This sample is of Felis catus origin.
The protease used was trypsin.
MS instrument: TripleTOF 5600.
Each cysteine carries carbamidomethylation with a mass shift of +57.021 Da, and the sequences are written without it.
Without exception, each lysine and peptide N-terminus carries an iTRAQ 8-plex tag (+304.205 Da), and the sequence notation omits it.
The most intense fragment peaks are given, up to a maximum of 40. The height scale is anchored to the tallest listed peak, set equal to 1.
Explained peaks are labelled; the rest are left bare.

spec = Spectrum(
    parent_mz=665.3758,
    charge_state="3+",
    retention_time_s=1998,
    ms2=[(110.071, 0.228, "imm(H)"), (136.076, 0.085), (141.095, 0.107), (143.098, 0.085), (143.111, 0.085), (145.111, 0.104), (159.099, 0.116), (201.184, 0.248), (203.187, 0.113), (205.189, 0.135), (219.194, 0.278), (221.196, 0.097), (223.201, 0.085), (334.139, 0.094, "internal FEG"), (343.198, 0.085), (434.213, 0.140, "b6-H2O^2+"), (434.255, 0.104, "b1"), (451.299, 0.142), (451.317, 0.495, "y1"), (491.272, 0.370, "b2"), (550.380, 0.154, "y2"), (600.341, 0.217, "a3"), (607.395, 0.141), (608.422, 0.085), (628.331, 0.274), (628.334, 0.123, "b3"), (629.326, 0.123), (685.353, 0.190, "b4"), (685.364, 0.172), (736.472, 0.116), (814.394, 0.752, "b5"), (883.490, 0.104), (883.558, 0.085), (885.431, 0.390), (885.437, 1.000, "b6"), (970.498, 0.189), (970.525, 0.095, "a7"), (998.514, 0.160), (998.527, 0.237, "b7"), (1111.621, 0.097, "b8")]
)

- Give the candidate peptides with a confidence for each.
  * EGHGEALLFEGVK, 99%

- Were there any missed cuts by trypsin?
  Missed sites: 0.

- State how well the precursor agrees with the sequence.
  The calculated value is m/z 665.3771, and the resulting error is -1.9 ppm.

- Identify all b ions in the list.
  b1, b2, b3, b4, b5, b6, b7 and b8.